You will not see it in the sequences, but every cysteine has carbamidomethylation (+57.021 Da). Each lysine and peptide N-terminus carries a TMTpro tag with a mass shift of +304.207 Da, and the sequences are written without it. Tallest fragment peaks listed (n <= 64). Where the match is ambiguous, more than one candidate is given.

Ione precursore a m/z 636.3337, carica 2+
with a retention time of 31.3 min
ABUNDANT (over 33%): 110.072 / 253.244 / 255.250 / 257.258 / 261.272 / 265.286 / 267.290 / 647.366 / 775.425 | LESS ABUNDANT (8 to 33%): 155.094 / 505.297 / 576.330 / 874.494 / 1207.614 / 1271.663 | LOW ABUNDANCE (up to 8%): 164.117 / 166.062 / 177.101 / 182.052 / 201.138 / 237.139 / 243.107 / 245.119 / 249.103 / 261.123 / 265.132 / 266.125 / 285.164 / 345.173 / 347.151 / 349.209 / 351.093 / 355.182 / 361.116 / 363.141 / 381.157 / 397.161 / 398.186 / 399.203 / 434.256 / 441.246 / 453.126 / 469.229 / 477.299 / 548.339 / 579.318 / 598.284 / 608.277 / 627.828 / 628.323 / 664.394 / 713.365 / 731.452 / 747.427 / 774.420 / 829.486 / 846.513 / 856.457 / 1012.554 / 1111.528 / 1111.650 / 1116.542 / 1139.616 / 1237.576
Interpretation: EAAAQVHQN [99%]
Modified residues: only the fixed ones | Theoretical neutral mass: 1270.6591 Da | Explained intensity: 41% | Backbone bonds with an ion: 8 of 8 | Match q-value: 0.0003 | Neutral mass: 1270.653 Da | Peptide ends: one end was not made by the enzyme | Residues the ladder does not order: none
Fragment assignments: [(110.072, "immonium H"), (243.107, "y2-H2O"), (261.123, "y2"), (381.157, "y3-NH3"), (434.256, "b1"), (477.299, "a2"), (505.297, "b2"), (548.339, "a3"), (576.330, "b3"), (608.277, "y5-NH3"), (627.828, "p-NH3 2+"), (647.366, "b4"), (747.427, "a5"), (775.425, "b5"), (874.494, "b6"), (1139.616, "b8"), (1271.663, "p")]

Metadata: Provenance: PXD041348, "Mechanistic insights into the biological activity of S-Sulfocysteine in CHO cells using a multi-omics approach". The sample was sourced from Cricetulus griseus. Protease used: trypsin. These spectra were measured on timsTOF Pro.